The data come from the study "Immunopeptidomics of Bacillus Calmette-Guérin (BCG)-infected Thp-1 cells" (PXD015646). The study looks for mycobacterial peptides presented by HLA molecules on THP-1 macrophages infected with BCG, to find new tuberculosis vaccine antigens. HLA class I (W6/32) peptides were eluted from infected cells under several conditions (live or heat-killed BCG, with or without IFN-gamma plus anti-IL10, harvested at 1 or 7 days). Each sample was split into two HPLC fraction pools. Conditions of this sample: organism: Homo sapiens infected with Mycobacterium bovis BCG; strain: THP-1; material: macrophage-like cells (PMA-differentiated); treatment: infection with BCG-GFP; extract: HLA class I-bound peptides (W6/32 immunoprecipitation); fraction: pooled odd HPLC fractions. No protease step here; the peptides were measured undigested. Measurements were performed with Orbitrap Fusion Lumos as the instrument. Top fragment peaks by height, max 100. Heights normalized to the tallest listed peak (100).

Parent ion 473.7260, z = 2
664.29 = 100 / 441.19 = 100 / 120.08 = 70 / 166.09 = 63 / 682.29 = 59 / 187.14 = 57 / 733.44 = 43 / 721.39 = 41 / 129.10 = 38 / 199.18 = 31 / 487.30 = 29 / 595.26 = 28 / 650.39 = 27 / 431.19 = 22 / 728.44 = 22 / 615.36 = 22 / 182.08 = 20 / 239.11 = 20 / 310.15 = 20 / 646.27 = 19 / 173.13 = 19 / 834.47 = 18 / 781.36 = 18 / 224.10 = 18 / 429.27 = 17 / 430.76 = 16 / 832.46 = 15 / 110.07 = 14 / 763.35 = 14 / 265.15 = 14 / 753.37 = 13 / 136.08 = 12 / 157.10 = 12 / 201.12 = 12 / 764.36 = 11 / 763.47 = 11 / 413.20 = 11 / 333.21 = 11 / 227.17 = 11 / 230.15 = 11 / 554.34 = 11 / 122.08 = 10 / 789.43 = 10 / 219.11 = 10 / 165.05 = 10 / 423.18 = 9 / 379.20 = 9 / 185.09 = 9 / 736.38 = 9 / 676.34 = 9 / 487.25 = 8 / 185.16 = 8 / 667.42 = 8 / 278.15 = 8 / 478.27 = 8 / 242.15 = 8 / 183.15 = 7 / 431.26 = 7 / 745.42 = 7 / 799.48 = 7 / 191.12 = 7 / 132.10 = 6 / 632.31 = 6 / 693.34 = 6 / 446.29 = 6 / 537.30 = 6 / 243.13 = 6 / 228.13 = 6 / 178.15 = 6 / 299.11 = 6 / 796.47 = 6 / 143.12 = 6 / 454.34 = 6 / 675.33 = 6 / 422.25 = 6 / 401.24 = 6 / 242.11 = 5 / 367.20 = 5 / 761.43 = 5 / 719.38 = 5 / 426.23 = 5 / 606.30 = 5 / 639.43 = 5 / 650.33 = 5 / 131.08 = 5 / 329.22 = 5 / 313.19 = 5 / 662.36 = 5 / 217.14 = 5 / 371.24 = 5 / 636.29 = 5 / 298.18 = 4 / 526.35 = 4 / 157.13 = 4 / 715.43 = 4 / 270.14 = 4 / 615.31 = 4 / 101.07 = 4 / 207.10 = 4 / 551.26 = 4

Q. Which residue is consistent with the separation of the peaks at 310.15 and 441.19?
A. The separation is 131.04, consistent with methionine (M) at residue mass 131.04.

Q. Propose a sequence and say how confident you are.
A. HTAMPGSVF
Estimated confidence: high

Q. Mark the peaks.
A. 664.29 is b7-H2O; 441.19 is b4; 120.08 is immonium F; 166.09 is y1; 682.29 is b7; 595.26 is b6; 239.11 is b2; 310.15 is b3; 781.36 is b8; 224.10 is internal PGS-H2O; 110.07 is immonium H; 763.35 is b8-H2O; 265.15 is y2; 753.37 is a8; 413.20 is a4; 423.18 is b4-H2O; 242.11 is internal PGS
Probable co-eluting peptide: ILSGVVTKM (2+), giving 227.17 is b2; 278.15 is y2; 379.20 is y3; 478.27 is y4; 721.39 is y7; 834.47 is y8